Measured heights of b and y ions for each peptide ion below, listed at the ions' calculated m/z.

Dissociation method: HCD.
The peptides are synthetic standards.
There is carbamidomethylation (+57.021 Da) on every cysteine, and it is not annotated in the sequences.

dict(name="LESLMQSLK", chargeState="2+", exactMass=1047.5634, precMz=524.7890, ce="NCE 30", msms=[(147.11,4,"y1"),(243.13,38,"b2"),(260.20,2,"y2"),(330.17,7,"b3"),(347.23,8,"y3"),(475.29,7,"y4"),(606.33,19,"y5"),(719.41,10,"y6"),(806.44,100,"y7"),(935.49,24,"y8")])

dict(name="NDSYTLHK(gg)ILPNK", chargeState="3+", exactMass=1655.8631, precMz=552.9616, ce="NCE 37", msms=[(147.11,19,"y1"),(230.08,23,"b2"),(261.16,25,"y2"),(317.11,3,"b3"),(358.21,100,"y3"),(471.29,25,"y4"),(482.29,17,"y7^2"),(538.83,5,"y8^2"),(584.38,9,"y5"),(589.36,10,"y9^2"),(670.89,5,"y10^2"),(714.40,3,"y11^2"),(771.92,2,"y12^2"),(826.51,9,"y6"),(963.57,8,"y7"),(1076.66,3,"y8")])

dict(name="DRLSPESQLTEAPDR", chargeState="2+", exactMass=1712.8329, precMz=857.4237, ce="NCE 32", msms=[(175.12,40,"y1"),(272.14,7,"b2"),(385.22,3,"b3"),(387.20,9,"y3"),(458.24,36,"y4"),(472.25,4,"b4"),(564.29,2,"b10^2"),(587.28,3,"y5"),(621.80,6,"y11^2"),(665.32,3,"y12^2"),(688.33,5,"y6"),(698.35,10,"b6"),(785.38,2,"b7"),(799.91,100,"y14^2"),(801.41,3,"y7"),(913.44,2,"b8"),(929.47,2,"y8"),(1016.50,11,"y9"),(1026.52,3,"b9"),(1127.57,2,"b10"),(1145.54,2,"y10"),(1242.60,14,"y11"),(1256.61,20,"b11"),(1327.65,12,"b12"),(1424.70,2,"b13"),(1442.71,8,"y13"),(1539.73,20,"b14")])

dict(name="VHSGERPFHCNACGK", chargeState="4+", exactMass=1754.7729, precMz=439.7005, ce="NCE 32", msms=[(147.11,17,"y1"),(204.13,34,"y2"),(237.13,69,"b2"),(324.17,6,"b3"),(355.14,10,"y6^2"),(364.16,43,"y3"),(423.67,5,"y7^2"),(435.20,46,"y4"),(441.20,15,"b11^3"),(455.73,11,"b8^2"),(478.21,10,"y12^3"),(497.21,6,"y8^2"),(507.22,100,"y13^3"),(524.26,14,"b9^2"),(545.73,7,"y9^2"),(549.24,35,"y5"),(552.91,48,"y14^3"),(623.78,5,"y10^2"),(661.30,9,"b11^2"),(688.30,7,"y11^2"),(709.28,44,"y6"),(716.81,15,"y12^2"),(760.33,33,"y13^2"),(846.33,6,"y7"),(910.45,8,"b8")])

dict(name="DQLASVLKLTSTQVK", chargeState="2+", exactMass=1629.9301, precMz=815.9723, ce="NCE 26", msms=[(244.09,100,"b2"),(357.18,67,"b3"),(637.89,33,"y12^2"),(663.37,33,"y6"),(694.43,67,"y13^2"),(758.46,67,"y14^2"),(776.45,67,"y7"),(904.55,67,"y8"),(1017.63,67,"y9"),(1203.73,33,"y11"),(1274.77,33,"y12")])

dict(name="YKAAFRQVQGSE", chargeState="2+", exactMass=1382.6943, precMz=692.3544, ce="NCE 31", msms=[(148.06,23,"y1"),(235.09,6,"y2"),(292.11,3,"y3"),(292.17,33,"b2"),(363.20,13,"b3"),(420.17,10,"y4"),(546.80,23,"b9^2"),(575.31,12,"b10^2"),(610.82,25,"y11^2"),(618.83,16,"b11^2"),(737.41,6,"b6"),(803.40,10,"y7"),(865.47,4,"b7"),(950.47,18,"y8"),(964.54,21,"b8"),(1021.51,30,"y9"),(1092.54,100,"y10"),(1149.62,3,"b10")])

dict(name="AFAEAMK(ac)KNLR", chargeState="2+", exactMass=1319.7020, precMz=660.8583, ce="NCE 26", msms=[(175.12,15,"y1"),(219.11,34,"b2"),(290.15,13,"b3"),(402.25,13,"y3"),(419.19,10,"b4"),(451.77,13,"y7^2"),(516.29,32,"y8^2"),(530.34,15,"y4"),(551.81,100,"y9^2"),(625.34,28,"y10^2"),(700.45,16,"y5"),(831.49,41,"y6"),(902.52,41,"y7"),(1031.57,27,"y8"),(1102.60,39,"y9")])

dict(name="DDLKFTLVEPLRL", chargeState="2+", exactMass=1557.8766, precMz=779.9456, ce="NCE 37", msms=[(231.06,21,"b2"),(288.20,7,"y2"),(344.15,7,"b3"),(498.34,59,"y4"),(619.31,13,"b5"),(627.38,35,"y5"),(720.36,3,"b6"),(726.45,39,"y6"),(839.53,33,"y7"),(940.58,85,"y8"),(1087.65,100,"y9"),(1215.75,9,"y10")])

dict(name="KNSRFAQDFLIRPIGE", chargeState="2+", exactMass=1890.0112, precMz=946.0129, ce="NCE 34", msms=[(148.06,4,"y1"),(205.08,2,"y2"),(243.15,4,"b2"),(318.17,4,"y3"),(415.22,39,"y4"),(474.24,7,"b8^2"),(486.28,24,"b4"),(547.77,13,"b9^2"),(571.32,22,"y5"),(604.31,17,"b10^2"),(633.35,3,"b5"),(660.86,8,"b11^2"),(684.40,8,"y6"),(704.38,3,"b6"),(738.91,50,"b12^2"),(781.43,4,"y13^2"),(797.49,12,"y7"),(824.94,9,"y14^2"),(832.44,7,"b7"),(843.98,4,"b14^2"),(872.49,9,"b15^2"),(944.56,100,"y8"),(947.47,97,"b8"),(1059.58,11,"y9"),(1094.54,7,"b9"),(1187.64,10,"y10"),(1207.62,9,"b10"),(1258.68,12,"y11"),(1320.71,6,"b11"),(1405.75,8,"y12")])

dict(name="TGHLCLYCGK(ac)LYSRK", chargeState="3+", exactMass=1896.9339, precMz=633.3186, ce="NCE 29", msms=[(147.11,20,"y1"),(159.08,3,"b2"),(277.16,12,"y4^2"),(296.14,60,"b3"),(303.21,3,"y2"),(333.70,18,"y5^2"),(390.25,27,"y3"),(409.22,27,"b4"),(418.75,12,"y6^2"),(447.26,20,"y7^2"),(527.28,67,"y8^2"),(553.31,98,"y4"),(569.25,20,"b5"),(608.81,30,"y9^2"),(616.78,17,"b10^2"),(665.35,22,"y10^2"),(666.39,97,"y5"),(682.33,50,"b6"),(745.37,100,"y11^2"),(801.91,92,"y12^2"),(836.50,17,"y6"),(845.40,35,"b7"),(870.44,10,"y13^2"),(876.42,12,"b14^2"),(893.52,63,"y7"),(1053.55,38,"y8"),(1062.45,8,"b9"),(1216.61,7,"y9"),(1232.56,15,"b10")])

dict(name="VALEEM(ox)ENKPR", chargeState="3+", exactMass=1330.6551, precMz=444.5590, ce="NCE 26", msms=[(171.11,24,"b2"),(272.17,8,"y2"),(284.20,1,"b3"),(395.70,2,"y6^2"),(400.27,2,"y3"),(460.22,13,"y7^2"),(514.31,3,"y4"),(524.74,26,"y8^2"),(581.28,100,"y9^2"),(616.80,68,"y10^2"),(643.35,3,"y5"),(790.39,2,"y6"),(919.43,3,"y7"),(1048.47,2,"y8")])